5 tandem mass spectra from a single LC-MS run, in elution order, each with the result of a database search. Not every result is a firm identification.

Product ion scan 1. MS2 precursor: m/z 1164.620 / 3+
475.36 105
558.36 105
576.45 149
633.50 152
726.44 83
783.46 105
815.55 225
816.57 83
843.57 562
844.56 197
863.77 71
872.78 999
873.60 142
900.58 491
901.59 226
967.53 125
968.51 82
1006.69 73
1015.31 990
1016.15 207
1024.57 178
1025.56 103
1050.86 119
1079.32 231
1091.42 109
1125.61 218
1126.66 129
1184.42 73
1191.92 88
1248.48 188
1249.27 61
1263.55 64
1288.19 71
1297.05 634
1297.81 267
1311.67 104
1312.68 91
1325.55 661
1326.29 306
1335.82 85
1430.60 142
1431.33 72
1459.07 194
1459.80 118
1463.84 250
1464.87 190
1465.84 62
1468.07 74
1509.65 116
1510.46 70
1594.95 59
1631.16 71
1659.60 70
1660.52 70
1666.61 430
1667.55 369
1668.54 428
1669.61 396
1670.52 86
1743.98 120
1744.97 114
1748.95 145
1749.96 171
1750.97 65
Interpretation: [+304.2071]-GLTGPIGPP[+15.9949]GPAGAP[+15.9949]GDK[+304.2071]GETGPSGPAGPTGAR (likely)
Assigned peaks:
m/z 475.36: b2
m/z 558.36: y6
m/z 576.45: b3
m/z 633.50: b4
m/z 726.44: y8
m/z 783.46: y9
m/z 815.55: a6
m/z 843.57: b6
m/z 844.56: b6 isotope
m/z 872.78: y16++
m/z 900.58: b7
m/z 901.59: b7 isotope
m/z 967.53: y11
m/z 968.51: y11 isotope
m/z 1015.31: y19++
m/z 1024.57: y12
m/z 1025.56: y12 isotope
m/z 1050.86: y20++
m/z 1079.32: y21++
m/z 1091.42: b18++
m/z 1125.61: y13
m/z 1126.66: y13 isotope
m/z 1184.42: b20++
m/z 1191.92: y24++
m/z 1248.48: y25++
m/z 1263.55: b22++
m/z 1297.05: y26++
m/z 1311.67: y15
m/z 1312.68: y15 isotope
m/z 1325.55: y27++
m/z 1335.82: b12
m/z 1430.60: y29++
m/z 1459.07: y30++ or b27-H2O++
m/z 1463.84: b14
m/z 1464.87: b14 isotope
m/z 1468.07: b27++
m/z 1509.65: y31++
m/z 1659.60: b32++
m/z 1743.98: y16
m/z 1744.97: y16 isotope
m/z 1748.95: b17
m/z 1749.96: b17 isotope

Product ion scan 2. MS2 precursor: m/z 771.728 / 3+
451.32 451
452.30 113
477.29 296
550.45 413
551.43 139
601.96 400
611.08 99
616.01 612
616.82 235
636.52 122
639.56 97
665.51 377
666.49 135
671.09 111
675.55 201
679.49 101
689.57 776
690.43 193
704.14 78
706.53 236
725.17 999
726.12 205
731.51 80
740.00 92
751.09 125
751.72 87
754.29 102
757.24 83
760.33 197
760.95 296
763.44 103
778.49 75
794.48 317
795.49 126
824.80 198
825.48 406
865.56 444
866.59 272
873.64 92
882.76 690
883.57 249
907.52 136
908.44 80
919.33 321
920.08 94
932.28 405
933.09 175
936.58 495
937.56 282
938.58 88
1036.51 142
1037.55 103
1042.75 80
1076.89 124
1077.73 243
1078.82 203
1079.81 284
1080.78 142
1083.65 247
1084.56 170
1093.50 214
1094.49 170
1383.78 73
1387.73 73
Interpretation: [+304.2071]-GN[+0.9840]AMVEEGHFAAEDVK[+304.2071] (very likely)
Matched intensity: 65%
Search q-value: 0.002
Assigned peaks:
m/z 451.32: y1
m/z 452.30: y1 isotope
m/z 477.29: b2
m/z 550.45: y2
m/z 551.43: y2 isotope
m/z 611.08: y8++
m/z 616.01: b9++
m/z 639.56: y9++
m/z 665.51: y3
m/z 666.49: y3 isotope
m/z 679.49: b4
m/z 689.57: b10++
m/z 704.14: y10++
m/z 725.17: b11++
m/z 778.49: b5
m/z 794.48: y4
m/z 795.49: y4 isotope
m/z 824.80: b13++
m/z 865.56: y5
m/z 866.59: y5 isotope
m/z 873.64: b14-H2O++
m/z 882.76: b14++
m/z 907.52: b6
m/z 908.44: b6 isotope
m/z 919.33: y14++
m/z 932.28: b15++
m/z 936.58: y6
m/z 937.56: y6 isotope
m/z 1036.51: b7
m/z 1037.55: b7 isotope
m/z 1083.65: y7
m/z 1084.56: y7 isotope
m/z 1093.50: b8
m/z 1094.49: b8 isotope

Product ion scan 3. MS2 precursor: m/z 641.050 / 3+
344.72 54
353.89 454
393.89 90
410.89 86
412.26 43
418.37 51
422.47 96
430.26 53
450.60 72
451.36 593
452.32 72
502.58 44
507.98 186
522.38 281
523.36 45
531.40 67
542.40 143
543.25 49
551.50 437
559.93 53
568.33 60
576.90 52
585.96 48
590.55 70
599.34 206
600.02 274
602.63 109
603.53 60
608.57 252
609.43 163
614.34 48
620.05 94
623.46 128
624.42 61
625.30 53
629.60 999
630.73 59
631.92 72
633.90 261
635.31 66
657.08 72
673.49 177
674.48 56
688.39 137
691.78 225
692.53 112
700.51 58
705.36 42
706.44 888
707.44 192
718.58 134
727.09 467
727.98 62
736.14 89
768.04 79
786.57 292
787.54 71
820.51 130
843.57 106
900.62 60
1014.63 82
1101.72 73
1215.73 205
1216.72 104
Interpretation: [+304.2071]-LLAALGGNSNPSAK[+304.2071] (near certain)
Matched intensity: 65%
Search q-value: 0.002
Peptide ends: one end was not made by the enzyme
Assigned peaks:
m/z 353.89: y4++
m/z 393.89: b5++
m/z 410.89: y5++
m/z 418.37: b1
m/z 422.47: b6++
m/z 451.36: y1
m/z 452.32: y1 isotope
m/z 507.98: b8++
m/z 522.38: y2
m/z 523.36: y2 isotope
m/z 531.40: b2
m/z 542.40: b9-H2O++
m/z 551.50: b9++
m/z 568.33: y9++
m/z 599.34: b10-H2O++
m/z 608.57: b10++
m/z 609.43: y3
m/z 657.08: b11++
m/z 673.49: b4
m/z 674.48: b4 isotope
m/z 688.39: y4-H2O
m/z 700.51: b12++
m/z 706.44: y4
m/z 707.44: y4 isotope
m/z 727.09: b13-H2O++
m/z 736.14: b13++
m/z 786.57: b5
m/z 787.54: b5 isotope
m/z 820.51: y5
m/z 843.57: b6
m/z 900.62: b7
m/z 1014.63: b8
m/z 1101.72: b9
m/z 1215.73: b10
m/z 1216.72: b10 isotope

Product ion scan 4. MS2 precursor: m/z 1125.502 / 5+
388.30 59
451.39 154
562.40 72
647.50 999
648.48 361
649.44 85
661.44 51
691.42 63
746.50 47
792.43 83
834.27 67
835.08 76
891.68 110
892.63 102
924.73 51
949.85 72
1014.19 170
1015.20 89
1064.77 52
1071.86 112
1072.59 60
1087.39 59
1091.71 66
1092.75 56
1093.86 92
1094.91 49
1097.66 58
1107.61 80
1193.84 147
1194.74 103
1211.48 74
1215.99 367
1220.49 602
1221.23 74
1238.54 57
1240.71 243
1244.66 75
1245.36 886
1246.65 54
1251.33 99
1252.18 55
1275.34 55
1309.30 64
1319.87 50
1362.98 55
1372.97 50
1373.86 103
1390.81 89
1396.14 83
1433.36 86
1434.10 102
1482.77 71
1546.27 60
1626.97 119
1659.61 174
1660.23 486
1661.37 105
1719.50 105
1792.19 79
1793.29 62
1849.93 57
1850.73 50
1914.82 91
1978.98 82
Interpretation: [+304.2071]-VK[+304.2071]LDEDDDEDDEDDEDDEDDDDDDFDEEETEEK[+304.2071]VPVK[+304.2071] as its M+2 isotope (very likely)
Matched intensity: 32%
Source protein: Nucleophosmin (Npm1, P13084)
Residues: 156-192
Assigned peaks:
m/z 451.39: y1
m/z 647.50: y3
m/z 648.48: y3 isotope
m/z 746.50: y4
m/z 1014.19: b12++
m/z 1064.77: b4
m/z 1071.86: b13++
m/z 1193.84: b5
m/z 1194.74: b5 isotope
m/z 1251.33: b16++
m/z 1660.23: b23++

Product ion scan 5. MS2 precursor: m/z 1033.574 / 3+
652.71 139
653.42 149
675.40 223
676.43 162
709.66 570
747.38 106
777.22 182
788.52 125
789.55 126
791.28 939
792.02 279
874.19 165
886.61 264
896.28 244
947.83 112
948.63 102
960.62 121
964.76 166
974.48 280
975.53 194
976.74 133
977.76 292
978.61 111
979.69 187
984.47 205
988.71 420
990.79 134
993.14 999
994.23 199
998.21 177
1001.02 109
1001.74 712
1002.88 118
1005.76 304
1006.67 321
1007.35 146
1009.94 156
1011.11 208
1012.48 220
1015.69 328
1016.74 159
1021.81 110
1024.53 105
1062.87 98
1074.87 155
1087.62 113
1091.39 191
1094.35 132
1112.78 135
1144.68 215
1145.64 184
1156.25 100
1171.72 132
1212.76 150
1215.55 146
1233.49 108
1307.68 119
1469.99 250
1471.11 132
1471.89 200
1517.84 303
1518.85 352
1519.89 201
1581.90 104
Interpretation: [+304.2071]-YGK[+304.2071]SPYLYPLYGLGELPQGFAR as its M+1 isotope (near certain)
Matched intensity: 34%
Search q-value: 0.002
Assigned peaks:
m/z 675.40: y6
m/z 709.66: b7++
m/z 788.52: y7
m/z 791.28: b8++
m/z 896.28: b10++
m/z 974.48: y9
m/z 975.53: y9 isotope
m/z 977.76: b11++
m/z 1005.76: b12++
m/z 1062.87: b13++
m/z 1087.62: y10
m/z 1091.39: b14++
m/z 1144.68: y11
m/z 1145.64: y11 isotope
m/z 1307.68: y12
m/z 1517.84: y14
m/z 1518.85: y14 isotope

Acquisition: In terms of species, the sample is from Rattus norvegicus. Experimental condition: material: neurointermediate lobe of pituitary; strain: Sprague Dawley; fraction: 10. Proteins were cut into peptides with trypsin. Peptides were fragmented with CID and the spectra were recorded on Orbitrap Fusion Lumos. Fragments were measured at unit resolution, so match them within 0.5 m/z.